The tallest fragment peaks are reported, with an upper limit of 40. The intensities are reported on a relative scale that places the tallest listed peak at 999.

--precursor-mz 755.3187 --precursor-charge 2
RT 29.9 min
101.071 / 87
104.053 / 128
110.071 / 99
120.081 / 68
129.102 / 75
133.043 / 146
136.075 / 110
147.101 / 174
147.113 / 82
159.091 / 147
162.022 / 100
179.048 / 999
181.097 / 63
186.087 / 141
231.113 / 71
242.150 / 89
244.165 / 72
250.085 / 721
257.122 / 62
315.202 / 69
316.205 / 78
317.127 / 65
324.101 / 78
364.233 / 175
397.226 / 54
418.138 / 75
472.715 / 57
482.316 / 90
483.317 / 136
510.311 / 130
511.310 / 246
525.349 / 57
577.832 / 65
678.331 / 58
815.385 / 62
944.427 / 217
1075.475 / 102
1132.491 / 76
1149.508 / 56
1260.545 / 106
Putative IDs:
- LIHFSGC(+57.02)EMGQAC(+57.02), 99%
Mods: carbamidomethylation on C7 and carbamidomethylation on C13
Elemental formula: C62H96N18O20S3
Calculated monoisotopic mass: 1508.6210 Da
Matched intensity: 62%
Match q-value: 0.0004
From protein: T-complex protein 1 subunit beta (CCT2, Q940P8)
Protein positions: 354-366
Organism: Arabidopsis thaliana
Neutral mass: 1508.623 Da
Specificity: one end was not made by the enzyme
Residues the ladder does not order: L1-H3, F4-C7
Assigned peaks: 101.071 = immonium Q; 104.053 = immonium M; 110.071 = immonium H; 120.081 = immonium F; 133.043 = immonium C(cam); 179.048 = y1; 186.087 = internal GQ; 250.085 = y2; 257.122 = internal GQA; 317.127 = internal MGQ; 364.233 = b3; 418.138 = y4-NH3; 472.715 = b8++; 815.385 = b7; 944.427 = b8; 1075.475 = b9; 1132.491 = b10; 1260.545 = b11

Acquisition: This sample is of Arabidopsis thaliana origin. Conditions of this sample: material: anthers; time: flower stage 12-15; genotype: QQS overexpression (35S:QQS-GFP); extract: anti-GFP immunoprecipitation. The protein sample was treated with trypsin for digestion. Acquisition: HCD on LTQ.